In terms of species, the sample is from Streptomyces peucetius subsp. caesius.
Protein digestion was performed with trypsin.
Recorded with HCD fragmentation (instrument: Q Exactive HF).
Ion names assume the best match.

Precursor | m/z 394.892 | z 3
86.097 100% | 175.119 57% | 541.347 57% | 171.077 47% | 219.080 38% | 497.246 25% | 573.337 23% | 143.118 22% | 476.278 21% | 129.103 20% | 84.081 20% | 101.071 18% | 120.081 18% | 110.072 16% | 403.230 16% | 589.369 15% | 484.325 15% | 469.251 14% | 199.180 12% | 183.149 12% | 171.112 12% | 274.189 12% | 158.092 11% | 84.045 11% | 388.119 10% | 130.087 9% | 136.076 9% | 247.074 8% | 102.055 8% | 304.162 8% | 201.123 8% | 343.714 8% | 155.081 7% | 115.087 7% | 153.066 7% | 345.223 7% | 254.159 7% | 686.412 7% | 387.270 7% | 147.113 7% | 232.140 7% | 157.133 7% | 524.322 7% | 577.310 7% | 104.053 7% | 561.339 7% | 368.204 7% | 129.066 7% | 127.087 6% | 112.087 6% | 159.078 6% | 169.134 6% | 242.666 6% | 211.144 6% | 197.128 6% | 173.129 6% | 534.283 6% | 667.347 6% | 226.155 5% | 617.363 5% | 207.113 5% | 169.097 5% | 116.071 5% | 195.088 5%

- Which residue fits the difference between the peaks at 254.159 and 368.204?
  Difference 114.045, in line with asparagine (N) (residue mass 114.043).

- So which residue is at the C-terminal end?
  R (arginine).

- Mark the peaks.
  Imm-E-H2O = 84.045, Imm-L/I = 86.097, Imm-E = 102.055, Imm-R-NH3 = 112.087, y1-NH3 = 158.092, y1 = 175.119, b2 = 254.159, y2 = 304.162, y6^2+ = 343.714, b3 = 368.204, y3 = 403.230, a4 = 469.251, b4 = 497.246, y5 = 573.337, b6 = 667.347, y6 = 686.412

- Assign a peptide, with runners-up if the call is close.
  RPNELGLVER, probability 99%

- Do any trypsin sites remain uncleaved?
  Zero missed sites.

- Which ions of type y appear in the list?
  y1, y2, y3, y5 and y6.